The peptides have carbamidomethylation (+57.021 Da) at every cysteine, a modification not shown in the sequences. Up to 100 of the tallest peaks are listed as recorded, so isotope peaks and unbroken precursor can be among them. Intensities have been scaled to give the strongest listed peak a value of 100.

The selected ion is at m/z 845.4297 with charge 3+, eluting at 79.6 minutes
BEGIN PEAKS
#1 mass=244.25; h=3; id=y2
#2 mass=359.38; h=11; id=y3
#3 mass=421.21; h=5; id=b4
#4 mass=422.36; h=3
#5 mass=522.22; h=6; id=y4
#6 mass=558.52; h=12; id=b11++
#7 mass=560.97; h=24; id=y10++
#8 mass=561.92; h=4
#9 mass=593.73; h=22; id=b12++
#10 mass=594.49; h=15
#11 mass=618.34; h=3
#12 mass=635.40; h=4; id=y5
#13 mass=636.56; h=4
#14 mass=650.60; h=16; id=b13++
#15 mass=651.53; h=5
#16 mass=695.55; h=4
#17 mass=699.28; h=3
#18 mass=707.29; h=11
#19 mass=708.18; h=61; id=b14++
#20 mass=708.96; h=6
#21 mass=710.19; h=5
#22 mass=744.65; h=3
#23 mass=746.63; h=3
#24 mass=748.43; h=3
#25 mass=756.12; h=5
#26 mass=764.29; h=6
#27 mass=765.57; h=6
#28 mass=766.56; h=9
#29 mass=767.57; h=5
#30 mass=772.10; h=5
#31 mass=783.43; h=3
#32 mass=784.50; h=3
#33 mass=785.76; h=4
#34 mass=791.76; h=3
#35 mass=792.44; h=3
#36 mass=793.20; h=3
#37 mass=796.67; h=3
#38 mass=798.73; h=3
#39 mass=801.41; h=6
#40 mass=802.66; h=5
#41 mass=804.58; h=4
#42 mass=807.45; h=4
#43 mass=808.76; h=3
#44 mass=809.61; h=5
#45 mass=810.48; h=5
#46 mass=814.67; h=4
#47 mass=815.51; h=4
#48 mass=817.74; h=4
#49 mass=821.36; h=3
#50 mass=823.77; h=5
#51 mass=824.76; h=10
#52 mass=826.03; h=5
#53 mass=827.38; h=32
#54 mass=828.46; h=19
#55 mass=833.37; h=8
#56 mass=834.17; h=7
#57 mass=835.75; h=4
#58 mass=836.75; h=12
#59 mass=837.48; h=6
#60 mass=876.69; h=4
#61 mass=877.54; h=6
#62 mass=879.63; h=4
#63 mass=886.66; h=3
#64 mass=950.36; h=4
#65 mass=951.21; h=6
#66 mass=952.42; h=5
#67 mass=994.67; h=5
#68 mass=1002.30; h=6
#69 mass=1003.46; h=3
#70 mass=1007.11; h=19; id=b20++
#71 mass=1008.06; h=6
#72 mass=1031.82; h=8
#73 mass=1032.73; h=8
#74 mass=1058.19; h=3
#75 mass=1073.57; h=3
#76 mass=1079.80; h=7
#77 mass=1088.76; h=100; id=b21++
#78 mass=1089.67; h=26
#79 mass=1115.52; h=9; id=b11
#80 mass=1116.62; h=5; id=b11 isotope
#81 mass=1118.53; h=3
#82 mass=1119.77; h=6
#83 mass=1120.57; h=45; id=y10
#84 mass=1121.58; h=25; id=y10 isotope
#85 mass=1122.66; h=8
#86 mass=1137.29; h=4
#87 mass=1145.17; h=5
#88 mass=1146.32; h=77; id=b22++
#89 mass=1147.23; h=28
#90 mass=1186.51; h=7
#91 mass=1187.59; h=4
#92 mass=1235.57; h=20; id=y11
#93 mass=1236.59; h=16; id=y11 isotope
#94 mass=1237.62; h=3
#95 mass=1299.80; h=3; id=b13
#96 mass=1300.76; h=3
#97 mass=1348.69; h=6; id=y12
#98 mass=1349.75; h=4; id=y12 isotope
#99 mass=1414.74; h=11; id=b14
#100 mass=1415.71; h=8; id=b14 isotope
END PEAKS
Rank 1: AGYEPGKDIAIALDPATSELYDPK
Est. probability: 0.99
PTMs: none; Elemental formula: C114H176N26O39; Theoretical neutral mass: 2533.2588 Da; Explained intensity: 53%; From protein: Enolase (eno, O51312); Position in protein: 230-253; Taxon: Borreliella burgdorferi; Observed mass: 2533.267 Da; Residues the ladder does not order: A1-E4, P5-I11, P15-E19, P23-K24

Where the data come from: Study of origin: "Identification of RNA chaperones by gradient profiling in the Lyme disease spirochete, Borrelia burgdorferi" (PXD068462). Sampled organism(s): Borreliella burgdorferi. Gradient profiling of Borrelia burgdorferi lysate on a glycerol gradient to find RNA-binding proteins that co-sediment with small RNAs and nascent mRNAs. Proteins in each gradient fraction of one lysate were identified by label-free LC-MS/MS; candidate proteins were then tested for RNA chaperone activity in vitro. Recorded for this sample: run type: fraction series; strain: B31-5A4; material: cell lysate; medium: BSK-II medium; extract: glycerol gradient 10-40% fraction; fraction: fraction 4. Cleaved with trypsin. Fragment spectra were generated by CID and measured on LTQ Orbitrap Velos. Fragments were measured at unit resolution, so match them within 0.5 m/z.